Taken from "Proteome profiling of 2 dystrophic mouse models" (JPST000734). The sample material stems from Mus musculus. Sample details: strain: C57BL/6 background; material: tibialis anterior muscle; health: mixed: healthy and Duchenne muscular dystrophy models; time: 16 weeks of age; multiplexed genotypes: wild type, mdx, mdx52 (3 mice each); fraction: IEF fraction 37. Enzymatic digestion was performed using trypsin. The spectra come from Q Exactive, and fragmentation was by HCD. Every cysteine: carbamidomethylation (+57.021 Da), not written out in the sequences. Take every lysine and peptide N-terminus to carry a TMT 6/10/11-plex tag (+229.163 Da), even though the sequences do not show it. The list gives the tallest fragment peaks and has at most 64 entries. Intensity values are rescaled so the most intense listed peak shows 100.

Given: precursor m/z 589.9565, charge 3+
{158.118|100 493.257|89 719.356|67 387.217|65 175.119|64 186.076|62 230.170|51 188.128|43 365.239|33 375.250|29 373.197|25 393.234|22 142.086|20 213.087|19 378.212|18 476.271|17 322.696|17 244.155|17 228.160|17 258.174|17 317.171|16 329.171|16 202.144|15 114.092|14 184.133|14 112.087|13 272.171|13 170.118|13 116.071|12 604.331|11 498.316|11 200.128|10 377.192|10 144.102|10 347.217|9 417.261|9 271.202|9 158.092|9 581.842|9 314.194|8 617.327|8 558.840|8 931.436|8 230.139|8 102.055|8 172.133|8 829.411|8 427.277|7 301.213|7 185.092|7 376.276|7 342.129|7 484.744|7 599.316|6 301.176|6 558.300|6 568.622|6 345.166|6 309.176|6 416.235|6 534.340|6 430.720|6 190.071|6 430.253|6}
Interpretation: YM[Oxidation]QDPDEEALRR [0.99]
Modifications: oxidation on M2 | Formula: C71[13C]4H119N20[15N]O26S | Calculated mass: 1766.8460 Da | Mass error: +0.9 ppm | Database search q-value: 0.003 | Organism: Mus musculus | Observed mass: 1766.848 Da
Peak assignments:
| m/z | ion |
|---|---|
| 102.055 | imm E |
| 112.087 | imm R-NH3 |
| 158.092 | y1-NH3 |
| 175.119 | y1 |
| 230.170 | tag ion |
| 258.174 | y4++ |
| 314.194 | y2-NH3 |
| 322.696 | y5++ |
| 342.129 | internal PDE |
| 365.239 | a1 |
| 378.212 | y6-H2O++ |
| 387.217 | y6++ |
| 393.234 | b1 |
| 427.277 | y3-NH3 |
| 476.271 | b2-CH4SO |
| 484.744 | y8-NH3++ |
| 493.257 | y8++ |
| 498.316 | y4-NH3 |
| 568.622 | p-CH4SO+++ |
| 604.331 | b3-CH4SO |
| 719.356 | b4-CH4SO |
| 931.436 | b6-CH4SO |